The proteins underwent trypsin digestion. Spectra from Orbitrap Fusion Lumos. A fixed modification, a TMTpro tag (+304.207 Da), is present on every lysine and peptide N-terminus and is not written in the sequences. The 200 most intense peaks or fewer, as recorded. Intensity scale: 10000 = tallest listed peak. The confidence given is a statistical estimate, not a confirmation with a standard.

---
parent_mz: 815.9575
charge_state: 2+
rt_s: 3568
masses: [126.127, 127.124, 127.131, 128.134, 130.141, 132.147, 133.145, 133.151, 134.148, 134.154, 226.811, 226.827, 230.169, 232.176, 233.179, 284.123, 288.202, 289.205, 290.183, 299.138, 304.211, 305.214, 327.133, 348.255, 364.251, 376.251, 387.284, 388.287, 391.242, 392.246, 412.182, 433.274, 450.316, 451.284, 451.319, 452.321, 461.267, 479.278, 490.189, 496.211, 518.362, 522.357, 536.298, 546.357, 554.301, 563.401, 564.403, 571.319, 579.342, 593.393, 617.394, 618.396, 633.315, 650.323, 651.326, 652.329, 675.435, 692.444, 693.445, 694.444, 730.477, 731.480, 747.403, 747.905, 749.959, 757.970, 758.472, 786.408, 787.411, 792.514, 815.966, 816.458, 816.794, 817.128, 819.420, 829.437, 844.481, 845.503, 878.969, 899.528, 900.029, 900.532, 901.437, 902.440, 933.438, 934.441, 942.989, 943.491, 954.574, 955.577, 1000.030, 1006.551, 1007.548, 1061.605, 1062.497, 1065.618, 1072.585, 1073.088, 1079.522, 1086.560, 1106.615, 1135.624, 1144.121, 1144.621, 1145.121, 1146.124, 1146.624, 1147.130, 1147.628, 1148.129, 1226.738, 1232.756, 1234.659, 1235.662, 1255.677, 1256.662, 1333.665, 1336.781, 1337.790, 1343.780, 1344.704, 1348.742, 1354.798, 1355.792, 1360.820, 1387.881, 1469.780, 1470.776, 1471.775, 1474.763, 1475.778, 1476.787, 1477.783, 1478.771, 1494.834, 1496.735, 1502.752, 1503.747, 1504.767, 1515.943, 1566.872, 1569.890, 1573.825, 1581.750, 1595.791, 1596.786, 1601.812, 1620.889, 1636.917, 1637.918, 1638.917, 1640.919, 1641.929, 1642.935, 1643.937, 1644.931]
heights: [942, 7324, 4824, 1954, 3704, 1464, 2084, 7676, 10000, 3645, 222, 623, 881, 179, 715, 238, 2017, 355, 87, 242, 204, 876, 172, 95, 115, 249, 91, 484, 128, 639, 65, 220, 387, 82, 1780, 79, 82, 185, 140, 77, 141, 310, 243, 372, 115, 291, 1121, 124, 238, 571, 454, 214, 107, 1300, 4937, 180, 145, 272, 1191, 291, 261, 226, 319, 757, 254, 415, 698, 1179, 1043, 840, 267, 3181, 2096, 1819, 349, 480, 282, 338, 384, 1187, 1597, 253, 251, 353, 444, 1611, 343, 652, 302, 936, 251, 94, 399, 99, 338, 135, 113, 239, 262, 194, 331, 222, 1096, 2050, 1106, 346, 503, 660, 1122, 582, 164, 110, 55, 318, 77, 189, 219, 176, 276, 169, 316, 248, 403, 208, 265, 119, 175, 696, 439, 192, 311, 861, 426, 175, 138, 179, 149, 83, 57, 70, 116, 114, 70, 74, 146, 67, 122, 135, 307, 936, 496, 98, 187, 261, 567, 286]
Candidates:
1) AGIAIN[Deamidated]GSAPADIR [moderate]
Observed mass: 1629.900 Da
Ion assignments:
126.127  reporter
127.124  reporter
127.131  reporter
128.134  reporter
130.141  reporter
132.147  reporter
133.145  reporter
133.151  reporter
134.148  reporter
134.154  reporter
288.202  y2
289.205  y2 13C
305.214  tag ion
348.255  a1
376.251  b1
433.274  b2
518.362  a3
546.357  b3
571.319  y5
617.394  b4
618.396  b4 13C
730.477  b5
731.480  b5 13C
786.408  y8
787.411  y8 13C
845.503  b6
901.437  y9